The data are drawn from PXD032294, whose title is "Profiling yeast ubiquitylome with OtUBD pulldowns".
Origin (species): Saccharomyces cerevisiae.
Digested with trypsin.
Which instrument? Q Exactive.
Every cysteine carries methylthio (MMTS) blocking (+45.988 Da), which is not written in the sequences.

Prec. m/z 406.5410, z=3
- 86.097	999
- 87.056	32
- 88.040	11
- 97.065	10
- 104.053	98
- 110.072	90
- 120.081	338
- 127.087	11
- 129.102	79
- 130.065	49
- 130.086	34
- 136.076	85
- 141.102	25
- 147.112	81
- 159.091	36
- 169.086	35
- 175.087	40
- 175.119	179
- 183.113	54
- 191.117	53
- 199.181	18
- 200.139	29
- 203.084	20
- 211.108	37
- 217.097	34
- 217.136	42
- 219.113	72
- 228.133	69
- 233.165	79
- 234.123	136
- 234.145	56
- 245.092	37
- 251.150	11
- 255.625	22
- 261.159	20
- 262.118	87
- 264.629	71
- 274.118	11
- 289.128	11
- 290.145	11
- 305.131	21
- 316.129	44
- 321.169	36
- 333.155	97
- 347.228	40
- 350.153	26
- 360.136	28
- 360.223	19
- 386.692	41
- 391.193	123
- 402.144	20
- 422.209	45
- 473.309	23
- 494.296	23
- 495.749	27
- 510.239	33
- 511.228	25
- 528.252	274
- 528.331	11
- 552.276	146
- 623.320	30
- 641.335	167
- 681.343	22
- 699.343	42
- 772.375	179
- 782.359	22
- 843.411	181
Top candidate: INFAMIHTDR
P(correct): 0.99
Mods: none | Elemental formula: C53H84N16O15S | Theoretical neutral mass: 1216.6023 Da | Precursor error: -0.9 ppm | Matched intensity: 74% | Backbone bonds with an ion: 8 of 9 | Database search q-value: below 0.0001 | Protein match: Ribose-phosphate pyrophosphokinase 1 (PRS1, P32895) | Protein positions: 187-196 | Organism: Saccharomyces cerevisiae | Observed mass: 1216.601 Da
Fragment matches: 86.097 (immonium L/I), 87.056 (immonium N), 88.040 (immonium D), 104.053 (immonium M), 110.072 (immonium H), 120.081 (immonium F), 175.119 (y1), 191.117 (FA-CO internal), 200.139 (a2), 203.084 (AM internal), 211.108 (b2-NH3), 219.113 (FA internal), 228.133 (b2), 234.123 (NF-CO internal), 251.150 (IH internal), 255.625 (y4-H2O++), 262.118 (NF internal), 264.629 (y4++), 290.145 (y2), 321.169 (y5++), 333.155 (NFA internal), 350.153 (FAM internal), 386.692 (y6++), 391.193 (y3), 422.209 (y7++), 495.749 (y8++), 510.239 (y4-H2O), 511.228 (y4-NH3), 528.252 (y4), 623.320 (y5-H2O), 641.335 (y5), 772.375 (y6), 843.411 (y7)